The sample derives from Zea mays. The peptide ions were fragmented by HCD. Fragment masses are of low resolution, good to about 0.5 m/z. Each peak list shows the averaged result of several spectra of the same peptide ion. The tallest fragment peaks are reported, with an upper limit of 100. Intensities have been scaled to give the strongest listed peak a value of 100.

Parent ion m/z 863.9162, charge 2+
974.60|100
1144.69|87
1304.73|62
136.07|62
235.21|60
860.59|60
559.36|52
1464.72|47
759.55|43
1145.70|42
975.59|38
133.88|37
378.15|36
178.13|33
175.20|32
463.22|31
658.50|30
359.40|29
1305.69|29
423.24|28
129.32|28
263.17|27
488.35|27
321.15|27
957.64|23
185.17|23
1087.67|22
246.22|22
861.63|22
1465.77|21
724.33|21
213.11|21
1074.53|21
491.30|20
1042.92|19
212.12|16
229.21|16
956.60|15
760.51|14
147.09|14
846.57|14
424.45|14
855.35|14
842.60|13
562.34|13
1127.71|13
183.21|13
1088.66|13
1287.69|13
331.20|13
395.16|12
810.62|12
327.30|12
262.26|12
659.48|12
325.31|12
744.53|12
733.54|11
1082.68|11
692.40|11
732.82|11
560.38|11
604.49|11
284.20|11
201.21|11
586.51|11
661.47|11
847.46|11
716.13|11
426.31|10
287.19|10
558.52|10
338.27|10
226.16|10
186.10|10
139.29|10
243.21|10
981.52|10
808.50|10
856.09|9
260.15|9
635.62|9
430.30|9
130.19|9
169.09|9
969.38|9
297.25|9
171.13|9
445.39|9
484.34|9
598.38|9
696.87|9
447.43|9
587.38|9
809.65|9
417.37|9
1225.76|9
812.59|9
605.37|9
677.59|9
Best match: YVC(cam)C(cam)GLNTTVAELAR, 0.99
Calculated monoisotopic mass: 1725.8178 Da
Share of listed intensity explained: 50%
Bond coverage: 13 of 14
Order not shown by the fragments: Y1-V2
Labelled peaks: 974.60 is y9, 1144.69 is y11, 1304.73 is y12, 235.21 is a2, 860.59 is y8, 559.36 is y5, 1464.72 is y13, 759.55 is y7, 1145.70 is y11 isotope, 975.59 is y9 isotope, 175.20 is y1, 658.50 is y6, 359.40 is y3, 1305.69 is y12 isotope, 423.24 is b3, 263.17 is b2, 488.35 is y4, 1087.67 is y10, 246.22 is y2, 861.63 is y8 isotope, 1465.77 is y13 isotope, 229.21 is y2-NH3, 956.60 is y9-H2O, 760.51 is y7 isotope, 1127.71 is y11-NH3, 1088.66 is y10 isotope, 1287.69 is y12-NH3, 395.16 is a3, 659.48 is y6 isotope, 560.38 is y5 isotope